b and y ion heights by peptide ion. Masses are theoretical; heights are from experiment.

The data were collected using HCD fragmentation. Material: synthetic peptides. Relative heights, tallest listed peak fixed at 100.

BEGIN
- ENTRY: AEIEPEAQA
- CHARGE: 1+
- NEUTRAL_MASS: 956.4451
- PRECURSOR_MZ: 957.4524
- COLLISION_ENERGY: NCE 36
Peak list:
201.087 [100] = b2
515.246 [31] = y5
314.171 [19] = b3
218.114 [17] = y2
289.151 [16] = y3
443.214 [5] = b4
418.193 [2] = y4
540.266 [2] = b5
669.309 [1] = b6
END

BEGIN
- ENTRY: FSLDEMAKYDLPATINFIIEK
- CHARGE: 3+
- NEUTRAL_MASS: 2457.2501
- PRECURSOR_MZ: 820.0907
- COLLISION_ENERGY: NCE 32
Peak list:
573.332 [100] = y10++
1145.656 [90] = y10
977.567 [52] = y8
1313.608 [46] = b11
1048.604 [43] = y9
1200.524 [42] = b10
763.435 [41] = y6
147.113 [39] = y1
235.108 [34] = b2
876.519 [33] = y7
832.967 [20] = y14++
1056.040 [19] = y18++
389.239 [17] = y3
600.766 [15] = b10++
649.392 [15] = y5
463.219 [14] = b4
998.527 [14] = y17++
1112.582 [14] = y19++
1156.580 [13] = b20++
348.192 [13] = b3
276.155 [13] = y2
502.324 [11] = y4
END

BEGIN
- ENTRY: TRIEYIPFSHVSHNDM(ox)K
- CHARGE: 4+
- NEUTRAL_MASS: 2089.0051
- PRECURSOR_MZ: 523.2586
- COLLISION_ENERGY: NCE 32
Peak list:
663.346 [100] = b5
657.798 [59] = y11++
500.283 [38] = b4
438.868 [21] = y11+++
776.430 [20] = b6
609.272 [15] = y10++
294.148 [14] = y2
535.738 [11] = y9++
147.113 [10] = y1
747.309 [9] = y6
846.377 [5] = y7
1070.468 [3] = y9
660.277 [2] = y5
672.359 [2] = b11++
258.156 [2] = b2
186.124 [2] = b3++
983.436 [2] = y8
409.175 [2] = y3
371.240 [1] = b3
622.825 [1] = b10++
561.286 [1] = b14+++
784.404 [1] = b13++
330.642 [1] = y5++
END

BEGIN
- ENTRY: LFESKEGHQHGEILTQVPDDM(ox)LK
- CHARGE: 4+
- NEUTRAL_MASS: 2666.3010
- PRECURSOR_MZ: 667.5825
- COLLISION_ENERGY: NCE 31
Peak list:
734.339 [100] = y6
367.673 [51] = y6++
917.958 [35] = b16++
746.863 [34] = b13++
803.405 [24] = b14++
853.928 [21] = b15++
690.321 [18] = b12++
833.407 [10] = y7
637.286 [9] = y5
147.113 [9] = y1
569.621 [8] = b15+++
522.259 [7] = y4
967.475 [7] = y17++
967.492 [7] = b17++
261.160 [5] = b2
260.197 [5] = y2
870.435 [4] = y15++
597.289 [4] = b10++
498.244 [3] = b13+++
407.232 [3] = y3
END

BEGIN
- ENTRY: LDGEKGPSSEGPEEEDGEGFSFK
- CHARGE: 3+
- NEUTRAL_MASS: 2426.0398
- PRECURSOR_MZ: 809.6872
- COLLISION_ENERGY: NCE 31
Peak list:
886.394 [100] = y8
771.367 [99] = y7
585.303 [82] = y5
1015.437 [76] = y9
1144.479 [68] = y10
685.791 [65] = y12++
381.213 [64] = y3
1057.480 [62] = b11
229.118 [59] = b2
1000.458 [44] = b10
147.113 [43] = y1
294.181 [36] = y2
1273.522 [27] = y11
871.416 [24] = b9
1370.575 [24] = y12
784.384 [24] = b8
415.182 [23] = b4
600.299 [19] = b6
543.277 [17] = b5
1157.485 [16] = y22++
528.282 [16] = y4
642.291 [15] = b13++
286.140 [14] = b3
1427.596 [13] = y13
1099.972 [13] = y21++
1283.575 [12] = b13
1006.940 [9] = y19++
914.381 [9] = y17++
529.243 [8] = b11++
END

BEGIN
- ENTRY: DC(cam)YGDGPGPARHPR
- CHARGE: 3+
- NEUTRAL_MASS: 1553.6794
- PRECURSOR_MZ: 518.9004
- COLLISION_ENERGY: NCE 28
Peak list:
640.318 [100] = y12++
558.786 [65] = y11++
472.762 [39] = y9++
276.065 [29] = b2
530.276 [8] = y10++
444.252 [3] = y8++
439.128 [2] = b3
720.333 [1] = y13++
272.172 [1] = y2
175.119 [1] = y1
END